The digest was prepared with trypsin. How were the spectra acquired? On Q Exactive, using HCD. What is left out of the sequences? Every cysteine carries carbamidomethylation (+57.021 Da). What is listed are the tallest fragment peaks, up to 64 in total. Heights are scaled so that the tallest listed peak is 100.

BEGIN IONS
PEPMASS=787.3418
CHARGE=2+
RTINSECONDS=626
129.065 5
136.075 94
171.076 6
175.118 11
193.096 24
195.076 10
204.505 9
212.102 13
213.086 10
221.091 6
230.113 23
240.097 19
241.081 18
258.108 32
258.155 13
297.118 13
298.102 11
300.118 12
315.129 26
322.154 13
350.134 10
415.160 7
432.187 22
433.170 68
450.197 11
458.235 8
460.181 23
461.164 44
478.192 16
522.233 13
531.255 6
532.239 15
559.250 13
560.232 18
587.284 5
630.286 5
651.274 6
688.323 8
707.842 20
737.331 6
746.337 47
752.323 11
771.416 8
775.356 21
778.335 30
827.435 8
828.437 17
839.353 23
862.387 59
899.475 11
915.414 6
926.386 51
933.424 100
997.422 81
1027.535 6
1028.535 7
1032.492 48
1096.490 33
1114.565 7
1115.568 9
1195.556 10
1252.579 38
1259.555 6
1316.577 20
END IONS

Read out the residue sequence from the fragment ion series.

The precursor is at m/z 787.3418, its charge is 2+, and its neutral mass is 1572.669 Da.

y ions read from the C-terminal end; the starting point is water plus a proton (19.018):
y1 175.118: +156.100 = R
y2 322.154: +147.036 = M(+15.99)
y4 522.233: +200.079 = a gap consistent with A + E
y5 651.274: +129.041 = E
y6 752.323: +101.049 = T
y7 839.353: +87.030 = S
y8 926.386: +87.033 = S
y9 997.422: +71.036 = A
y10 1096.490: +99.068 = V
y11 1259.555: +163.065 = Y
y12 1316.577: +57.022 = G
Last y ion to MH+: 257.10 = a gap consistent with A + W, or C(+57.02) + P, or E + Q

In the b series, reading runs from the N-terminus and begins at a proton (1.007):
b2 258.108: +257.101 = a gap consistent with A + W, or C(+57.02) + P, or E + Q
b3 315.129: +57.021 = G
b4 478.192: +163.063 = Y

What the steps support is [257.101 Da]GYVASSTE[200.079 Da]M[Oxidation]R; they leave the rest open.

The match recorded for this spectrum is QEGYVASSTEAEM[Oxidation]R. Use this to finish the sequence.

QE weighs 257.101, for the gap of 257.101.
AE weighs 200.080, for the gap of 200.079.
Peptide mass: 1572.673 Da (calculated).

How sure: confident, 99%
Fragment assignments: {"175.118": "y(1)", "322.154": "y(2)", "522.233": "y(4)", "651.274": "y(5)", "752.323": "y(6)", "839.353": "y(7)", "926.386": "y(8)", "997.422": "y(9)", "1096.490": "y(10)", "1259.555": "y(11)", "630.286": "y(11)++", "1316.577": "y(12)", "258.108": "b(2)", "315.129": "b(3)", "478.192": "b(4)", "258.155": "y(2)-CH4SO", "458.235": "y(4)-CH4SO", "688.323": "y(6)-CH4SO", "775.356": "y(7)-CH4SO", "862.387": "y(8)-CH4SO", "933.424": "y(9)-CH4SO", "1032.492": "y(10)-CH4SO", "1195.556": "y(11)-CH4SO", "1252.579": "y(12)-CH4SO", "240.097": "b(2)-H2O", "241.081": "b(2)-NH3", "297.118": "b(3)-H2O", "298.102": "b(3)-NH3", "460.181": "b(4)-H2O", "461.164": "b(4)-NH3", "559.250": "b(5)-H2O", "560.232": "b(5)-NH3", "230.113": "a(2)", "450.197": "a(4)", "778.335": "precursor-H2O++", "193.096": "GY-CO internal", "221.091": "GY internal", "350.134": "EGY internal", "136.075": "immonium Y"}